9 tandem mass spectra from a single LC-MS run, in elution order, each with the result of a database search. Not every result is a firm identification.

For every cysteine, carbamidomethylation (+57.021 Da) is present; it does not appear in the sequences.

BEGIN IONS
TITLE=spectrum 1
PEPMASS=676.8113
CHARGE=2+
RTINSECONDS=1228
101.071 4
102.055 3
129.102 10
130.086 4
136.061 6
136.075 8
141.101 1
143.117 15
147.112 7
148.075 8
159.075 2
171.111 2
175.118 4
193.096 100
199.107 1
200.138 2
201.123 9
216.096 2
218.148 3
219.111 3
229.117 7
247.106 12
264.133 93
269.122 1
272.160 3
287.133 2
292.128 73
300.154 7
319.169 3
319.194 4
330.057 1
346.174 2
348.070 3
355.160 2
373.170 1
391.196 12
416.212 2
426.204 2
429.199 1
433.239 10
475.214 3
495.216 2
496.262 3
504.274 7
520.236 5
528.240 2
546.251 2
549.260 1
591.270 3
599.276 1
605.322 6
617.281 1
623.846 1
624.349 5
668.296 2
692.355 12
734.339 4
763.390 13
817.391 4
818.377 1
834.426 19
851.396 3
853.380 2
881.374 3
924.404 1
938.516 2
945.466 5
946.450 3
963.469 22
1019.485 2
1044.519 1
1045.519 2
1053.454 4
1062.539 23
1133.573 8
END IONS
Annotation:
y1 +R	175.118
y3 +GS	319.169
y5 +ET	549.260
y7 +GQ	734.339
y8 +M(ox)	881.374
b2 +DI	229.117
b4 +SG	373.170
b4-H2O	355.160
a2	201.123
prec-NH3²⁺	668.296
Q immonium	101.071
E immonium	102.055
Sequence: DISGVM(ox)GQETGSR (confidence 0.70)

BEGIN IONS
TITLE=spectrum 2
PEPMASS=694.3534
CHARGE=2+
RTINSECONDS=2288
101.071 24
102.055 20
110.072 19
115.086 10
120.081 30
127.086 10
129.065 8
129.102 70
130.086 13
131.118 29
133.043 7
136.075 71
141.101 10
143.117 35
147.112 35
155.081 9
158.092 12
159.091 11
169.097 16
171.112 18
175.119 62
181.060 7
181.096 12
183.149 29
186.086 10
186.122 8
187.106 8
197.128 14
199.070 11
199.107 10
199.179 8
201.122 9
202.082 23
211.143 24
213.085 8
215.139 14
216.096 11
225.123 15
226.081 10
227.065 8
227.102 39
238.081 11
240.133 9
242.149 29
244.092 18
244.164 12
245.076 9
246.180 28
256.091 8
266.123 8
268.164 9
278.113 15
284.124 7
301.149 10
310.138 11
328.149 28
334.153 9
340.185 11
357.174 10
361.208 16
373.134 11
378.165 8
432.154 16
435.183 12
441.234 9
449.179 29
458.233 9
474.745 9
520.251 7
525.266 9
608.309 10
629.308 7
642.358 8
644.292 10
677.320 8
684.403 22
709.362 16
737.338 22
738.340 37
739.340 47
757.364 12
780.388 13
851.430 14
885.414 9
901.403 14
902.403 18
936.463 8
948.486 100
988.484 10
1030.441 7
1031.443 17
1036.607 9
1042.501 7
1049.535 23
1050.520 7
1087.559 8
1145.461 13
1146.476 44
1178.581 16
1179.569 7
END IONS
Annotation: no ion series assigned
Sequence: unknown

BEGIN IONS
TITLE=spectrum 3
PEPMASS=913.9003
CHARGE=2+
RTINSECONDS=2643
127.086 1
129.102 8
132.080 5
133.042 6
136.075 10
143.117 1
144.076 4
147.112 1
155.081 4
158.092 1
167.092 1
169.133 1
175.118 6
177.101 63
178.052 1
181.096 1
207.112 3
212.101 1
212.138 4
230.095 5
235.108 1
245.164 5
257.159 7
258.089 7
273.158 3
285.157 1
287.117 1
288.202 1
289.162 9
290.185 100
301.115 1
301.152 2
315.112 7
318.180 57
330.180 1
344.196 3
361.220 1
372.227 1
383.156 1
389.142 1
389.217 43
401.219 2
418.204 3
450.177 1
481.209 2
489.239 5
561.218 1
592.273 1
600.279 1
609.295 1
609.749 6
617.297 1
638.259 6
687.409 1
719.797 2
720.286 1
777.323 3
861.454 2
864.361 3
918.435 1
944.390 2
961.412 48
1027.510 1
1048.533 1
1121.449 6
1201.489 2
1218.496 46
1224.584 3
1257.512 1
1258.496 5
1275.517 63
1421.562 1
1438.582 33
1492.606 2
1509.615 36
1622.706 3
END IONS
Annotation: no ion series assigned
Sequence: not identified

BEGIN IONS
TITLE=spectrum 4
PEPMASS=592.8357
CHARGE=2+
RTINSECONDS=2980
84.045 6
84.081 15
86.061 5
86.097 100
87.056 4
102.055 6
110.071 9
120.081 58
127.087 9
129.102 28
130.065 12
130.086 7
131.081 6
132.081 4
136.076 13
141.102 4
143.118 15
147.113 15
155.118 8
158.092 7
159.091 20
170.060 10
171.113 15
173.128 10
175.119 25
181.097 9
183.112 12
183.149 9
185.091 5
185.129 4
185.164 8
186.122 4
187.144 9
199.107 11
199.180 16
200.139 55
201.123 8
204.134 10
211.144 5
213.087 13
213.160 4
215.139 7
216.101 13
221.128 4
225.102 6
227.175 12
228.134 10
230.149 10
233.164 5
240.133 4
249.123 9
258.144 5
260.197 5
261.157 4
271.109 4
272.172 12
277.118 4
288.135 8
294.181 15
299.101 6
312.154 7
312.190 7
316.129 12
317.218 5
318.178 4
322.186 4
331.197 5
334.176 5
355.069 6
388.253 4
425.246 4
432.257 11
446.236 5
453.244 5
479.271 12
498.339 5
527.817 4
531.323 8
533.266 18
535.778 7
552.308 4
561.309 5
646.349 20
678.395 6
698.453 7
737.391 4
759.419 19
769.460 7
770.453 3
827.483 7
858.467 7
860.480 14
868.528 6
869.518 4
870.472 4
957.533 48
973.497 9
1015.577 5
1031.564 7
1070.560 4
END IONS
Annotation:
y1 +R	175.119
y4 +AAE	446.236
y5 +S	533.266
y6 +L	646.349
y8 +TL	860.480
y9 +P	957.533
y9²⁺	479.271
b2 +NL	228.134
y1-NH3	158.092
a1	87.056
a2	200.139
int LPT-H2O	294.181
int LPT	312.190
E-H2O immonium	84.045
L/I immonium	86.097
E immonium	102.055
Sequence: NLPTLLSAAER (confidence 0.90)
Share of listed intensity explained: 33%; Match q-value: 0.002; Organism: Phaeodactylum tricornutum; Order not shown by the fragments: N1-L2, T4-L5, A8-E10

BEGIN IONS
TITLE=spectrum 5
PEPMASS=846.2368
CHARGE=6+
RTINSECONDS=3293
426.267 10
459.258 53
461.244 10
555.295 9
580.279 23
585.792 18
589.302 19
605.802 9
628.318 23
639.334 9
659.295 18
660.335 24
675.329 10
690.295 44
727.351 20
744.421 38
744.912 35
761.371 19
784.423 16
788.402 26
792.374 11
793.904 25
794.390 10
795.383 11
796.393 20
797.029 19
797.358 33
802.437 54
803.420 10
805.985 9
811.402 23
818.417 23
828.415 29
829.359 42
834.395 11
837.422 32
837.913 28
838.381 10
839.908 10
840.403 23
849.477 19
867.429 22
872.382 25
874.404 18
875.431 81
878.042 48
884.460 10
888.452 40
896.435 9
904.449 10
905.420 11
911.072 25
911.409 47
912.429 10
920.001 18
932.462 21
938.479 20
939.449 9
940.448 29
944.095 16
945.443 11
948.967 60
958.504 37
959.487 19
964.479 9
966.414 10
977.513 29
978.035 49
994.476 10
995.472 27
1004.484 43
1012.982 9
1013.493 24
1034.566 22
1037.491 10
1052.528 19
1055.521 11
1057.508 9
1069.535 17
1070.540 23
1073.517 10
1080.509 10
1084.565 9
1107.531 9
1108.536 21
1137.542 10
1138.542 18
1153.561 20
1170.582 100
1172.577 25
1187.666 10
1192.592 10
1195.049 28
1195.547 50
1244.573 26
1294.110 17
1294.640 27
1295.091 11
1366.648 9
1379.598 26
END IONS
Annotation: no ion series assigned
Sequence: no peptide assigned

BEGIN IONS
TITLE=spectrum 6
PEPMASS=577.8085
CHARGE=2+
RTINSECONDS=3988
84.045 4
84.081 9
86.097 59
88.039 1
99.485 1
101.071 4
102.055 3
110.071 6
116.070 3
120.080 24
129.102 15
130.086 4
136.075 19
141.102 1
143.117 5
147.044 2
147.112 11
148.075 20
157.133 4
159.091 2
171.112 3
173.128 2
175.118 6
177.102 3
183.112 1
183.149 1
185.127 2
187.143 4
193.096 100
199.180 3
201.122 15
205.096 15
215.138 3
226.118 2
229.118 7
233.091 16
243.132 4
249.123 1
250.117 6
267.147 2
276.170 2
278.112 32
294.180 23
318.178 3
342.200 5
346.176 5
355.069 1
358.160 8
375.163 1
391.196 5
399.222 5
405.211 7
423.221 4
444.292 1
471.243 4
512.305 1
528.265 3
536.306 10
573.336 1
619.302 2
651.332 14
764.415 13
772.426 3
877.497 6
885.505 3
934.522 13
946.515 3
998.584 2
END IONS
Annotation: no ion series assigned
Sequence: no reliable match

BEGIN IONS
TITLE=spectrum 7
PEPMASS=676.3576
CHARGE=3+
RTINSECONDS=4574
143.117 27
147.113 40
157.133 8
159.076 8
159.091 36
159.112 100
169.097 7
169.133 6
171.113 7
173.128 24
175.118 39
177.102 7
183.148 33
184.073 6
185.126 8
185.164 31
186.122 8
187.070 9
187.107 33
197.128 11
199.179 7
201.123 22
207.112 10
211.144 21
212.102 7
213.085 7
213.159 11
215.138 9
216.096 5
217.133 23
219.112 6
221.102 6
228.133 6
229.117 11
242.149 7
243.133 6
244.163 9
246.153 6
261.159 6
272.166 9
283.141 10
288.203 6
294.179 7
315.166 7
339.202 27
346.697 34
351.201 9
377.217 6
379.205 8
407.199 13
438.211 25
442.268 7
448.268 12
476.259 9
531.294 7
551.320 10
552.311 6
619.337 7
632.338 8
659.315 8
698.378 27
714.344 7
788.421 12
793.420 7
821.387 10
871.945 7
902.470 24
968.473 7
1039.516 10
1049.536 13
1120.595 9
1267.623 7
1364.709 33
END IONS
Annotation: no ion series assigned
Sequence: no peptide assigned

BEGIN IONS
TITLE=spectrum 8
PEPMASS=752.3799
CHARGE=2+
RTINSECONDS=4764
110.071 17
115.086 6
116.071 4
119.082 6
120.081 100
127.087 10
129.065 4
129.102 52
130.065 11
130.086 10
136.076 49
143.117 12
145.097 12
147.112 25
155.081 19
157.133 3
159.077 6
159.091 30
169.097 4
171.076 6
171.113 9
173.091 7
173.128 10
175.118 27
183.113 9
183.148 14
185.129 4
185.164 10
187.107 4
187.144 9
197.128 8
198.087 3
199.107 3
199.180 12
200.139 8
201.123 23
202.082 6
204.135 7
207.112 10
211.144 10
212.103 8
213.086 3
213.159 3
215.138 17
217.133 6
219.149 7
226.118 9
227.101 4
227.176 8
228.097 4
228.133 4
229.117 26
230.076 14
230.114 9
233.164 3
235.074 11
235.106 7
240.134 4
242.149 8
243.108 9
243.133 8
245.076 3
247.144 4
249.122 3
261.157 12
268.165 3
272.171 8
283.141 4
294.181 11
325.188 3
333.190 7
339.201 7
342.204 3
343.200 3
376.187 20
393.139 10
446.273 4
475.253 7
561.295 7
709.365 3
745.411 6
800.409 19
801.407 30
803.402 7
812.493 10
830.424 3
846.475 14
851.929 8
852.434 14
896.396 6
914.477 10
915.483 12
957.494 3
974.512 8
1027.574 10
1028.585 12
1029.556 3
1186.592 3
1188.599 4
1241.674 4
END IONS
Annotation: no ion series assigned
Sequence: unidentified

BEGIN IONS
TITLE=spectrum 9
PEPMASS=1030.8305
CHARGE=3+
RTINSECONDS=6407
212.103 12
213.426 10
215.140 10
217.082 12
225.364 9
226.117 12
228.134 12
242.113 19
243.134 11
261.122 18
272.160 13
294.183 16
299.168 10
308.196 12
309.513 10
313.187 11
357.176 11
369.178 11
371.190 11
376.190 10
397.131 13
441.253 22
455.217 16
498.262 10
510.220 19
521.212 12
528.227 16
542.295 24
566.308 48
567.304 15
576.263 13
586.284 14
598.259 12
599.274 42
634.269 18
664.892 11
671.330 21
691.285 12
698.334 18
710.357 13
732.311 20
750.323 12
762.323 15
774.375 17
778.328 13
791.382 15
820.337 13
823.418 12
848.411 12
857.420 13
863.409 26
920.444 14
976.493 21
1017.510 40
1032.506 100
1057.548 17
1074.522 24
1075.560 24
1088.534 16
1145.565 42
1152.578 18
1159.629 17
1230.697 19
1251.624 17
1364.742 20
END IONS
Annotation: no ion series assigned
Sequence: unassigned

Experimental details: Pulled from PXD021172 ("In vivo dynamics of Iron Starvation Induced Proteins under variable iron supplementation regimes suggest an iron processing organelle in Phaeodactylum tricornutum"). Sample organism: Phaeodactylum tricornutum. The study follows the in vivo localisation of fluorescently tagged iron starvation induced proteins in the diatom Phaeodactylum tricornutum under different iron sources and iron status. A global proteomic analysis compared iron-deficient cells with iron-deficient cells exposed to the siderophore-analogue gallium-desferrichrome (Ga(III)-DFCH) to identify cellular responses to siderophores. Conditions of this sample: material: cells. The digest was prepared with trypsin. Analysis was carried out on Q Exactive Plus.